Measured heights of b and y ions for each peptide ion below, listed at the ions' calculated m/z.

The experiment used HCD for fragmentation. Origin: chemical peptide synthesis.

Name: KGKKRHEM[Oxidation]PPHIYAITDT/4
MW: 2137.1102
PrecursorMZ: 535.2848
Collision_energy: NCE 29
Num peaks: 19
120.066 340 y(1)+
186.124 20 b(2)+
235.092 130 y(2)+
336.140 10 y(3)+
448.244 230 b(11)+++
485.938 220 b(12)+++
506.279 30 b(8)++
515.764 10 y(9)++
540.293 430 b(13)+++
563.972 999 b(14)+++
601.666 100 b(15)+++
603.332 10 b(10)++
635.349 160 b(16)+++
671.862 430 b(11)++
673.691 180 b(17)+++
728.404 160 b(12)++
809.935 80 b(13)++
845.454 160 b(14)++
901.996 40 b(15)++

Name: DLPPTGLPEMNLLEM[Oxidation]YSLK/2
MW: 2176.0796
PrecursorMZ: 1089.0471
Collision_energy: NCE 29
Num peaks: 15
147.113 12 y(1)+
229.118 37 b(2)+
260.197 12 y(2)+
326.171 25 b(3)+
347.229 25 y(3)+
510.292 12 y(4)+
581.293 49 b(6)+
657.328 25 y(5)+
694.377 136 b(7)+
742.362 12 y(12)++
786.370 25 y(6)+
899.454 12 y(7)+
926.465 25 y(16)++
974.992 999 y(17)++
1483.717 49 y(12)+

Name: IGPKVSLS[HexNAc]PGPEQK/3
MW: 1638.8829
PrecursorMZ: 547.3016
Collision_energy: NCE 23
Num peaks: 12
147.113 50 y(1)+
171.113 20 b(2)+
275.171 90 y(2)+
328.174 999 y(6)++
348.226 30 b(7)++
396.261 90 b(4)+
495.329 160 b(5)+
501.267 80 y(4)+
558.288 130 y(5)+
582.361 110 b(6)+
655.341 989 y(6)+
695.445 360 b(7)+

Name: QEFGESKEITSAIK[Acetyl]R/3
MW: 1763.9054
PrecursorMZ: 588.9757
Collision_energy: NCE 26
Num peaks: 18
175.119 60 y(1)+
258.108 150 b(2)+
308.692 50 y(5)++
345.224 110 y(2)+
359.216 30 y(6)++
405.177 20 b(3)+
458.309 230 y(3)+
529.346 250 y(4)+
587.843 240 y(10)++
616.378 609 y(5)+
652.364 90 y(11)++
680.875 400 y(12)++
717.425 639 y(6)+
754.409 999 y(13)++
818.931 110 y(14)++
830.509 130 y(7)+
959.552 110 y(8)+
1048.495 20 b(9)+

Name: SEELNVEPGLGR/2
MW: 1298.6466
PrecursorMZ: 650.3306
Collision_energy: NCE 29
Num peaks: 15
175.119 20 y(1)+
217.082 420 b(2)+
232.140 60 y(2)+
346.124 450 b(3)+
402.246 40 y(4)+
459.209 80 b(4)+
499.299 999 y(5)+
573.251 50 b(5)+
628.341 619 y(6)+
672.320 80 b(6)+
727.410 380 y(7)+
801.362 20 b(7)+
841.453 629 y(8)+
954.537 250 y(9)+
1083.579 130 y(10)+

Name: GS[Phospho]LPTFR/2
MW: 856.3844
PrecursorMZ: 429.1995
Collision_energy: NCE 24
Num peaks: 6
175.119 10 y(1)+
260.648 240 y(4)++
322.187 10 y(2)+
423.235 50 y(3)+
520.288 999 y(4)+
633.372 20 y(5)+

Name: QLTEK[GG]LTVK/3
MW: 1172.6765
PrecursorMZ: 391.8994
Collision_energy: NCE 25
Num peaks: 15
147.113 629 y(1)+
174.118 20 y(3)++
230.660 50 y(4)++
242.150 100 b(2)+
246.181 350 y(2)+
347.229 999 y(3)+
351.729 150 y(5)++
416.250 60 y(6)++
460.313 789 y(4)+
466.774 320 y(7)++
472.240 60 b(4)+
523.316 30 y(8)++
702.451 210 y(5)+
831.493 80 y(6)+
932.541 40 y(7)+

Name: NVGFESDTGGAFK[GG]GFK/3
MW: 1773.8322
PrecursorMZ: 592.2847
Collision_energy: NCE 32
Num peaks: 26
147.113 250 y(1)+
214.119 589 b(2)+
271.140 150 b(3)+
294.181 100 y(2)+
351.203 470 y(3)+
370.708 50 y(5)++
406.227 50 y(6)++
418.208 20 b(4)+
434.737 40 y(7)++
463.248 70 y(8)++
513.772 130 y(9)++
547.251 20 b(5)+
571.285 30 y(10)++
593.341 420 y(4)+
614.801 130 y(11)++
679.323 110 y(12)++
740.409 480 y(5)+
752.857 50 y(13)++
781.368 130 y(14)++
811.446 250 y(6)+
868.468 500 y(7)+
925.489 999 y(8)+
1026.537 579 y(9)+
1141.564 310 y(10)+
1228.596 500 y(11)+
1357.638 100 y(12)+

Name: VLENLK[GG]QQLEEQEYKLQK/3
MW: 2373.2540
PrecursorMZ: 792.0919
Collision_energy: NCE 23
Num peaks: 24
147.113 50 y(1)+
213.160 350 b(2)+
342.202 110 b(3)+
388.255 70 y(3)+
456.245 80 b(4)+
569.329 80 b(5)+
597.804 50 y(9)++
679.414 40 y(5)+
718.375 80 y(11)++
719.880 40 b(11)++
782.404 350 y(12)++
783.910 60 b(12)++
811.467 80 b(6)+
848.431 70 b(13)++
903.473 430 y(13)++
936.515 50 y(7)+
939.526 50 b(7)+
960.015 200 y(14)++
1017.037 529 y(15)++
1065.557 70 y(8)+
1081.558 999 y(16)++
1114.582 140 b(17)++
1138.100 110 y(17)++
1194.600 60 y(9)+

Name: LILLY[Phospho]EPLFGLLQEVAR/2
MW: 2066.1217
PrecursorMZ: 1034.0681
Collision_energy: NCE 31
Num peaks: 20
175.119 100 y(1)+
227.175 330 b(2)+
246.156 60 y(2)+
340.259 250 b(3)+
345.224 20 y(3)+
453.344 20 b(4)+
474.267 60 y(4)+
602.326 70 y(5)+
621.864 60 y(11)++
696.373 50 b(5)+
715.410 80 y(6)+
825.416 20 b(6)+
828.494 20 y(7)+
885.515 350 y(8)+
1032.584 260 y(9)+
1145.668 20 y(10)+
1242.720 999 y(11)+
1371.763 240 y(12)+
1614.793 180 y(13)+
1727.877 50 y(14)+

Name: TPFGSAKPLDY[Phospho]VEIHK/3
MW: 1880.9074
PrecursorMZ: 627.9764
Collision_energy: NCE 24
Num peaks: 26
147.113 121 y(1)+
199.108 270 b(2)+
284.172 54 y(2)+
346.176 121 b(3)+
393.711 13 b(8)++
397.256 67 y(3)+
403.198 54 b(4)+
450.253 54 b(9)++
490.230 13 b(5)+
507.766 94 b(10)++
561.267 13 b(6)+
597.284 243 y(9)++
629.281 13 b(11)++
661.331 67 y(10)++
678.815 54 b(12)++
689.362 67 b(7)+
696.850 67 y(11)++
740.366 162 y(12)++
743.337 135 b(13)++
768.877 688 y(13)++
842.411 999 y(14)++
868.396 148 y(6)+
890.937 94 y(15)++
983.423 54 y(7)+
1096.507 13 y(8)+
1193.560 67 y(9)+

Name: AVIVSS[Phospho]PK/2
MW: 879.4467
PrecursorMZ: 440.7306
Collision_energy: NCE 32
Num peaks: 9
147.113 200 y(1)+
171.113 829 b(2)+
244.166 809 y(2)+
284.197 160 b(3)+
355.678 30 y(6)++
411.164 60 y(3)+
498.196 480 y(4)+
597.264 899 y(5)+
710.348 999 y(6)+

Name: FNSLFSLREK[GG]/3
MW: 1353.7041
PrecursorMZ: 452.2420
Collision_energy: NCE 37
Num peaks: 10
261.156 70 y(1)+
262.119 420 b(2)+
349.151 150 b(3)+
546.299 130 y(3)+
547.304 40 y(8)++
659.383 270 y(4)+
746.416 999 y(5)+
893.484 999 y(6)+
1006.568 90 y(7)+
1093.600 50 y(8)+